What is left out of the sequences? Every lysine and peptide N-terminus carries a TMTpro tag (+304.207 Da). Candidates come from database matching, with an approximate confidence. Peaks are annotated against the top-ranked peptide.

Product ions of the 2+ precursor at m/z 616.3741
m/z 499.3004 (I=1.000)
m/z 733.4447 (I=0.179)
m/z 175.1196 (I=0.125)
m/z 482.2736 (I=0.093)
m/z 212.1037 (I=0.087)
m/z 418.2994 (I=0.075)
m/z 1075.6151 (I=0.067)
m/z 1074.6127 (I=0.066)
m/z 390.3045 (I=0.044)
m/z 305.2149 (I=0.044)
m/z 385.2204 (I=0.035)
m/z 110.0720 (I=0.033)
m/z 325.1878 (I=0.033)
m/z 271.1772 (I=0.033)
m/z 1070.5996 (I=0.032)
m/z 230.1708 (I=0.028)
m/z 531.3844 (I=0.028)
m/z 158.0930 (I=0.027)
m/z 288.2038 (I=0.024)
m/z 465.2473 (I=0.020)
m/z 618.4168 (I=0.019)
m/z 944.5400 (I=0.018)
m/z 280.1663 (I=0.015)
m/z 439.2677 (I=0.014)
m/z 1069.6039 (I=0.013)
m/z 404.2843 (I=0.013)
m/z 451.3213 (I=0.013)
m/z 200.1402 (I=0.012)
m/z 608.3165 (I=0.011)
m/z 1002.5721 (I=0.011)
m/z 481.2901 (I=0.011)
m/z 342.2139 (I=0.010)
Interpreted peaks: 175.12 -> y1 +R, 288.20 -> y2 +I, 499.30 -> y4 +PN, 418.30 -> b1 +I, 531.38 -> b2 +L, 618.42 -> b3 +S, 733.44 -> b4 +D, 944.54 -> b6 +PN, 158.09 -> y1-NH3, 271.18 -> y2-NH3, 385.22 -> y3-NH3, 481.29 -> y4-H2O, 482.27 -> y4-NH3, 390.30 -> a1, 212.10 -> internal PN, 325.19 -> internal PNI, 305.21 -> cleaved tag
Proposed peptides:
1) ILSDPNIR (0.99)
Chemical formula: C48[13C]7H95N13[15N]2O16
Monoisotopic mass: 1230.7257 Da
Explained intensity: 84%
Bonds covered: 6 of 7
Residues whose order the peaks leave open: P5-N6

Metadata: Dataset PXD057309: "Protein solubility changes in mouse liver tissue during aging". Source species: Mus musculus. Sample conditions: run type: fraction series; material: liver; fraction: 40. Proteins were digested with trypsin. Instrument: Orbitrap Exploris 480 (fragmentation by HCD).